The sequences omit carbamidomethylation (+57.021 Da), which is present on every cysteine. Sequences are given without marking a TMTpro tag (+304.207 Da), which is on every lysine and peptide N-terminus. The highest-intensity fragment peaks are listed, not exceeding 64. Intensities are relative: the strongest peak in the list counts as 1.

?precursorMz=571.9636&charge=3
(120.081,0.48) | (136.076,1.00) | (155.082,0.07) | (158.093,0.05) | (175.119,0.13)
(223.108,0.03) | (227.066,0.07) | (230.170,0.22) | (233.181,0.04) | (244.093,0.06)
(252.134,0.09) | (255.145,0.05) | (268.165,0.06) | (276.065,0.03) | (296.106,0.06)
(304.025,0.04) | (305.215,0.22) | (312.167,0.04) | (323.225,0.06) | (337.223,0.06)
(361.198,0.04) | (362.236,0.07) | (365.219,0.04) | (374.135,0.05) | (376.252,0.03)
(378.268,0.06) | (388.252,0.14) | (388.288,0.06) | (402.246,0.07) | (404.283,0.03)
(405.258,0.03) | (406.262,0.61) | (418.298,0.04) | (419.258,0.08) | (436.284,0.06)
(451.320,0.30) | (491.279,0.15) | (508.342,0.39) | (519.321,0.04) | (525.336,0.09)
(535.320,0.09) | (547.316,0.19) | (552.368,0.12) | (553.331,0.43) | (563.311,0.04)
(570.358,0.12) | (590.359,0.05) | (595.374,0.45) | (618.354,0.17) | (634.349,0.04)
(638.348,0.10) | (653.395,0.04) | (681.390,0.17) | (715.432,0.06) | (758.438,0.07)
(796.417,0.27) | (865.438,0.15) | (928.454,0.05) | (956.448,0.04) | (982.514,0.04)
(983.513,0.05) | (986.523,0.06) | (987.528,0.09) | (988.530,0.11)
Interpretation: TFQDCYSGK 99%
Molecular formula: C63[13C]14H118N14[15N]4O23S
Calculated monoisotopic mass: 1712.8689 Da
Error: +0.0 ppm
Explained intensity: 59%
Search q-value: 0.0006
Neutral mass: 1712.869 Da
Residues whose order the peaks leave open: none
Matched peaks: 120.081 F immonium, 136.076 Y immonium, 244.093 int(QD), 276.065 int(DC), 305.215 cleaved tag, 378.268 a1, 406.262 b1, 451.320 y1, 508.342 y2, 525.336 a2, 535.320 b2-18, 553.331 b2, 595.374 y3, 653.395 a3, 681.390 b3, 758.438 y4, 796.417 b4, 928.454 a5, 956.448 b5

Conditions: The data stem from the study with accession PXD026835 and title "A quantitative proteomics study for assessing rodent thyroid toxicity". Sample species: Rattus norvegicus. Conditions of this sample: strain: Wistar (RjHan:WI), male; material: liver; fraction: 1. Proteins were digested with trypsin. Mass spectrometer Q Exactive HF, fragmentation HCD.